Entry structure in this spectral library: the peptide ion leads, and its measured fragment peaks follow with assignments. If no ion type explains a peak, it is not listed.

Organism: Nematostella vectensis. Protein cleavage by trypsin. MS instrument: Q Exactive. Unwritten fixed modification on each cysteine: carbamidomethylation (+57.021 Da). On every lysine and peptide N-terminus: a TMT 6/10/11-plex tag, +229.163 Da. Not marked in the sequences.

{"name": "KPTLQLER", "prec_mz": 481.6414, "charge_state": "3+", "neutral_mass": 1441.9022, "mzs": [101.071, 102.055, 112.087, 158.092, 171.112, 175.118, 199.107, 230.169, 242.149, 287.134, 400.217, 428.747, 440.249, 545.302, 559.431, 587.426, 658.386, 757.532, 759.433, 785.525, 856.485, 870.614, 898.610, 998.672, 1026.667, 1111.757, 1139.751, 1268.796], "intensities": [81, 79, 97, 129, 40, 955, 38, 841, 44, 46, 40, 37, 43, 63, 999, 561, 95, 66, 83, 174, 690, 193, 333, 207, 777, 52, 201, 163], "annotation": ["Q immonium", "E immonium", "R-NH3 immonium", "y1-NH3", "int PT-CO", "y1", "int PT", "cleaved tag", "int LQ", "y2-NH3", "y3-NH3", "y7^2", "int PTLQ", "y4", "a1", "b1", "y5", "a3", "y6", "b3", "y7", "a4", "b4", "a5", "b5", "a6", "b6", "b7"]}
Chance of being right: 99%

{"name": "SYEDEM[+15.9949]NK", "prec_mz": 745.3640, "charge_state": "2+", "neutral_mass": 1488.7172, "mzs": [230.170, 289.206, 317.202, 376.275, 452.269, 480.264, 490.317, 573.354, 581.312, 609.307, 702.396, 724.333, 736.358, 817.426, 825.380, 853.374, 881.422, 936.410, 946.467, 1050.461, 1109.531], "intensities": [999, 83, 193, 272, 97, 85, 124, 163, 42, 123, 228, 406, 73, 75, 89, 171, 41, 71, 76, 62, 119], "annotation": ["cleaved tag", "a1", "b1", "y1", "a2", "b2", "y2", "y3-CH4SO", "a3", "b3", "y4-CH4SO", "b4", "precursor-H2O^2", "y5-CH4SO", "a5", "b5", "y5", "b6-CH4SO", "y6-CH4SO", "b7-CH4SO", "y7-CH4SO"]}
Chance of being right: 99%

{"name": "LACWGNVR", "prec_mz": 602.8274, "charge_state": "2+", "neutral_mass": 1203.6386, "mzs": [112.087, 133.043, 158.092, 175.118, 230.169, 257.160, 274.186, 315.258, 343.253, 371.202, 414.290, 445.250, 546.324, 574.320, 614.304, 631.328, 732.404, 760.398, 791.358, 817.419, 862.395, 903.469, 931.462], "intensities": [92, 45, 181, 789, 999, 76, 57, 223, 300, 49, 137, 64, 45, 295, 54, 86, 63, 98, 119, 160, 338, 65, 341], "annotation": ["R-NH3 immonium", "C(cam) immonium", "y1-NH3", "y1", "cleaved tag", "y2-NH3", "y2", "a1", "b1", "y3-NH3", "b2", "y4", "a3", "b3", "y5-NH3", "y5", "a4", "b4", "y6", "b5", "y7", "a6", "b6"]}
Chance of being right: 99%

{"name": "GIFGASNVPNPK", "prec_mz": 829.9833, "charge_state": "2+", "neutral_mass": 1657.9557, "mzs": [120.080, 212.102, 230.169, 287.190, 372.279, 376.274, 400.274, 473.326, 519.346, 547.341, 587.370, 604.363, 647.405, 675.400, 684.420, 762.429, 783.487, 821.467, 848.479, 858.463, 876.472, 947.544, 975.541, 984.556, 1112.619, 1186.633, 1259.685], "intensities": [147, 42, 999, 157, 196, 141, 224, 955, 61, 134, 45, 218, 73, 143, 799, 127, 80, 142, 78, 93, 654, 180, 475, 98, 55, 158, 74], "annotation": ["F immonium", "int PN", "cleaved tag", "b1", "a2", "y1", "b2", "y2", "a3", "b3", "y3", "b4", "a5", "b5", "y4", "b6", "y5", "precursor-NH3^2", "a7", "b7-H2O", "b7", "a8", "b8", "y7", "y9", "b10", "y10"]}
Chance of being right: 99%

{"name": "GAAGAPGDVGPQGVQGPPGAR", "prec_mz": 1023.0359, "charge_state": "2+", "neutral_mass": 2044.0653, "mzs": [112.087, 143.081, 155.081, 175.118, 226.118, 230.169, 259.195, 270.107, 283.139, 287.190, 330.232, 358.227, 401.269, 429.263, 480.253, 486.285, 497.280, 529.327, 537.275, 554.302, 557.321, 682.360, 826.420, 838.447, 925.490, 982.512, 1063.560, 1120.580, 1219.647, 1264.641, 1488.748, 1616.802], "intensities": [61, 58, 68, 269, 66, 626, 83, 105, 74, 251, 259, 494, 166, 360, 140, 786, 194, 542, 79, 231, 999, 112, 654, 113, 164, 133, 76, 288, 561, 66, 511, 86], "annotation": ["R-NH3 immonium", "int AA", "int PG", "y1", "int PQ", "cleaved tag", "a1", "int PGD", "int GPQ", "b1", "a2", "b2", "a3", "b3", "y5-NH3", "b4", "y5", "a5", "y6-NH3", "y6", "b5", "y7", "b8", "y9", "b9", "b10", "y11", "y12", "y13", "b13", "y16", "y18"]}
Chance of being right: 99%

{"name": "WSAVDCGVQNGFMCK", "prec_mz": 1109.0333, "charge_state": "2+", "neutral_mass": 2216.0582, "mzs": [120.080, 230.169, 376.274, 388.253, 416.248, 475.286, 503.279, 536.304, 546.320, 556.306, 574.316, 645.388, 667.344, 673.384, 788.411, 814.411, 871.433, 985.476, 1005.459, 1076.531, 1096.506, 1104.530, 1113.536, 1232.585, 1269.617, 1429.649, 1544.691], "intensities": [49, 999, 274, 99, 257, 38, 178, 175, 61, 27, 267, 48, 149, 115, 269, 44, 144, 119, 100, 30, 36, 69, 82, 41, 30, 79, 54], "annotation": ["F immonium", "cleaved tag", "y1", "a1", "b1", "a2", "b2", "y2", "a3", "b3-H2O", "b3", "a4", "y3", "b4", "b5", "y4", "y5", "y6", "b7", "a8", "y7-NH3", "b8", "y7", "b9", "y9", "y10", "y11"]}
Chance of being right: 99%